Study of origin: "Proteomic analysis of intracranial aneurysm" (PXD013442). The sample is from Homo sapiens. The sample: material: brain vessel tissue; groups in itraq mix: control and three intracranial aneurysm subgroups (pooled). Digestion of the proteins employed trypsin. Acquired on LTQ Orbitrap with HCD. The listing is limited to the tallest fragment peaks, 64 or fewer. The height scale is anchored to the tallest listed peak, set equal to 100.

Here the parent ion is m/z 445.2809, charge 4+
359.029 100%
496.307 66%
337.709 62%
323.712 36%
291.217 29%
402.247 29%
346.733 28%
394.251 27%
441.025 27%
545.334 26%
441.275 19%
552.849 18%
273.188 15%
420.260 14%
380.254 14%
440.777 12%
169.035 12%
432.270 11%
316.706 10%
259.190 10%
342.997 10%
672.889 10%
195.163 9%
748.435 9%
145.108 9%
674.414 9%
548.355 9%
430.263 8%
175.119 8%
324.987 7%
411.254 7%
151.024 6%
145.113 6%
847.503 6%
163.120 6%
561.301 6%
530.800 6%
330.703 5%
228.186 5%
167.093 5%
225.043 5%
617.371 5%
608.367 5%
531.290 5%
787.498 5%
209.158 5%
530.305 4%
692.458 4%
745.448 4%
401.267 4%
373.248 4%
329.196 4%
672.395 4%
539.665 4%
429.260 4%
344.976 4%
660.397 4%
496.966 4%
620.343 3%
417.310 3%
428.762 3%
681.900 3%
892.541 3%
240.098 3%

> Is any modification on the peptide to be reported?
Modified: yes (an iTRAQ 4-plex tag on the N-terminus, an iTRAQ 4-plex tag on K1, an iTRAQ 4-plex tag on K8 and an iTRAQ 4-plex tag on K10).

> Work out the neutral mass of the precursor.
1777.094 Da, i.e. (m/z − 1.00728) × 4.

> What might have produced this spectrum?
{"[iTRAQ4plex]-K[iTRAQ4plex]QEIVAEK[iTRAQ4plex]EK[iTRAQ4plex]": 0.90}

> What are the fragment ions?
291.217 y1; 420.260 y2; 692.458 y3; 346.733 y3^2+; 411.254 y4^2+; 892.541 y5; 496.307 y6^2+; 552.849 y7^2+; 617.371 y8^2+; 417.310 b1; 209.158 b1^2+; 273.188 b2^2+; 674.414 b3; 337.709 b3^2+; 787.498 b4; 394.251 b4^2+; 402.247 y2-H2O; 608.367 y8-H2O^2+; 672.395 y9-H2O^2+; 672.889 y9-NH3^2+; 329.196 b3-NH3^2+; 440.777 precursor-H2O^4+; 441.025 precursor-NH3^4+; 531.290 internal EK[iTRAQ4plex]E; 441.275 precursor-NH3^4+ isotope

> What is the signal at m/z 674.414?
That peak, m/z 674.414, is b3: the first 3 residues (KQE), charge 1+.

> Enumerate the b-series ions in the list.
b1, b2, b3 and b4.

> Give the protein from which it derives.
Coronin-1C (CORO1C, Q9ULV4), residues 205 to 214.

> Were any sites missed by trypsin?
Yes, 2: after K1 and K8.